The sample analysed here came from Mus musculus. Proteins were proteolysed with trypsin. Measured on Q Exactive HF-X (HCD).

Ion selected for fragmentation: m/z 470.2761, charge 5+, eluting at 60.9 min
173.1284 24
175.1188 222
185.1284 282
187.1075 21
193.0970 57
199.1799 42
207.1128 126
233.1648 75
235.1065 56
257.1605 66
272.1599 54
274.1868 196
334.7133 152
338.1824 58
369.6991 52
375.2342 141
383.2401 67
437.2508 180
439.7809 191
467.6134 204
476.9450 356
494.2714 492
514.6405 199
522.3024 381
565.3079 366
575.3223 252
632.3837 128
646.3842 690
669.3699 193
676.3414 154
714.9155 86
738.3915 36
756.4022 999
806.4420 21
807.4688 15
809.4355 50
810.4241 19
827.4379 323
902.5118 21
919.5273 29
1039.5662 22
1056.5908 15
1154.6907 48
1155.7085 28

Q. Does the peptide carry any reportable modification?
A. No modifications to list.

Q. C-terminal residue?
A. Arginine (R).

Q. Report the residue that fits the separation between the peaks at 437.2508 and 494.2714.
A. A residue mass of 57.0215, that of glycine (G), matches the observed gap of 57.0206.

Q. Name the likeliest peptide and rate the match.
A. RRELLPLIYHHLLQAGYVR (0.99)

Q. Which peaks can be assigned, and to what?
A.
mz,ion
175.1188,y1
274.1868,y2
437.2508,y3
494.2714,y4
565.3079,y5
919.5273,y8
1056.5908,y9
334.7133,b5^2
383.2401,b6^2
439.7809,b7^2
646.3842,b10^2
714.9155,b11^2
476.9450,b11^3
514.6405,b12^3
257.1605,y2-NH3
676.3414,y6-NH3
902.5118,y8-NH3
1039.5662,y9-NH3

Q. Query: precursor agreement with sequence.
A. Since the calculated m/z is 470.2760, the error works out to +0.2 ppm.

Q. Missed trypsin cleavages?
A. 2, after R1 and R2.

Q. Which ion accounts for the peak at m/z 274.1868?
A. m/z: 274.1868 | Ion: y2 | Description: the last 2 residues (VR), charge 1+